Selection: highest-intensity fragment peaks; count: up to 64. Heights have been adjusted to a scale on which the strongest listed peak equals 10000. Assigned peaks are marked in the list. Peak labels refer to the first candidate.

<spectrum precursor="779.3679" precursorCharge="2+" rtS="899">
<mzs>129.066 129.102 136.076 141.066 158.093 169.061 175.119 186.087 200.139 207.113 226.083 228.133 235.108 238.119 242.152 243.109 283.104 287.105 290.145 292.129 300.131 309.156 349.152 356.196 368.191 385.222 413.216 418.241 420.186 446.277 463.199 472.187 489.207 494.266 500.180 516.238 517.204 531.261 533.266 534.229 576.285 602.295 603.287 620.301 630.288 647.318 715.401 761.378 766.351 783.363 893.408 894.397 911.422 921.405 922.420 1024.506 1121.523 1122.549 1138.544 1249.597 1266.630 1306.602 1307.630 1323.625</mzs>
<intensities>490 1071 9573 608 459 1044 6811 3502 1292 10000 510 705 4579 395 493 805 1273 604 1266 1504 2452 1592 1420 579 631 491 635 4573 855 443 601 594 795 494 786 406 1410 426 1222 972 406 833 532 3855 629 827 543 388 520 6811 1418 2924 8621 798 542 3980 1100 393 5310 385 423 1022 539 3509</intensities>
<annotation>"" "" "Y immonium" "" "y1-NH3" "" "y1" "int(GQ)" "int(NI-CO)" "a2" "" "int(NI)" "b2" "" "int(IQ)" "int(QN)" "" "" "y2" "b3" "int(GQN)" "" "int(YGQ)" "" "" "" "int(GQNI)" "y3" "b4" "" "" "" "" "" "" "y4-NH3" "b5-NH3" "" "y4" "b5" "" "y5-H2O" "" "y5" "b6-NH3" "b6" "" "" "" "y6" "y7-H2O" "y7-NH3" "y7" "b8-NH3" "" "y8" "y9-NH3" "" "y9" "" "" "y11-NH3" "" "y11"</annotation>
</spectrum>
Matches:
1. AYGQNIQYSDKDR, almost certain
Modifications: none
Matched intensity: 84%
Source protein: ATPase Na+/K+ transporting subunit beta 1 (ATP1B1, A0A8V0XKS4)
Taxon: Gallus gallus
Measured neutral mass: 1556.721 Da

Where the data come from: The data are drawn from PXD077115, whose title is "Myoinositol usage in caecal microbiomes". The sample material stems from Gallus gallus. Sample conditions: material: enrichment culture cell pellet from caecal digesta; treatment: 13C-labelled myo-inositol, 1 mM; dose: 1 mM; time: 8 hour incubation; medium: anaerobic minimal medium, 39 °C. Protein cleavage by trypsin. MS instrument: Q Exactive HF | fragmentation: HCD.